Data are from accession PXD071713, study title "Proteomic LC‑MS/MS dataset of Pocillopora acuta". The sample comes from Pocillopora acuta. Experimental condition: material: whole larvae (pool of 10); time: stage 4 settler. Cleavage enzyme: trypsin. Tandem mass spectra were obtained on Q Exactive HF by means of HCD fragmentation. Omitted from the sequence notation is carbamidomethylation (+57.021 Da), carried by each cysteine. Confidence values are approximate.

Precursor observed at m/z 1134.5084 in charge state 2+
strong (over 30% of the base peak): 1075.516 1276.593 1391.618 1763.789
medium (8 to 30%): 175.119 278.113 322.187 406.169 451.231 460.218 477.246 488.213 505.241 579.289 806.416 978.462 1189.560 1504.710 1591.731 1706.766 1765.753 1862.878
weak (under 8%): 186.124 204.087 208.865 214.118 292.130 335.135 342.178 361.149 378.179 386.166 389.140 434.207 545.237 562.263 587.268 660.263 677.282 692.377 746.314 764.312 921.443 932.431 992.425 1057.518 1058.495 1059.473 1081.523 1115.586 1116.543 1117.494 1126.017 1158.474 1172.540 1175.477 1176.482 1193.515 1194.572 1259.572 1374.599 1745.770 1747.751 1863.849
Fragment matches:
* 175.119 = y1+
* 186.124 = internal-NV-CO
* 214.118 = internal-NV
* 278.113 = internal-YN
* 292.130 = b3+
* 322.187 = y2+
* 335.135 = internal-GYN
* 378.179 = a4+
* 386.166 = internal-NVGD
* 389.140 = b4-NH3+
* 406.169 = b4+
* 434.207 = y3-NH3+
* 451.231 = y3+
* 477.246 = a5+
* 488.213 = b5-NH3+
* 505.241 = b5+
* 545.237 = b6-NH3+
* 562.263 = b6+
* 579.289 = y4+
* 660.263 = b7-NH3+
* 677.282 = b7+
* 692.377 = y5+
* 746.314 = b8-H2O+
* 764.312 = b8+
* 806.416 = y6+
* 921.443 = y7+
* 978.462 = y8+
* 992.425 = b10+
* 1057.518 = y9-H2O+
* 1058.495 = y9-NH3+
* 1075.516 = y9+
* 1172.540 = y10-NH3+
* 1176.482 = b12-NH3+
* 1189.560 = y10+
* 1193.515 = b12+
* 1259.572 = y11-NH3+
* 1276.593 = y11+
* 1374.599 = y12-NH3+
* 1391.618 = y12+
* 1504.710 = y13+
* 1591.731 = y14+
* 1706.766 = y15+
* 1745.770 = y16-H2O+
* 1763.789 = y16+
Assignment: AGYNVGDSLDSNPGDNIQEFR
Posterior probability: 99%
Explained intensity: 85%
Bond coverage: 18 of 20
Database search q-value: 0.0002
Precursor neutral mass: 2267.002 Da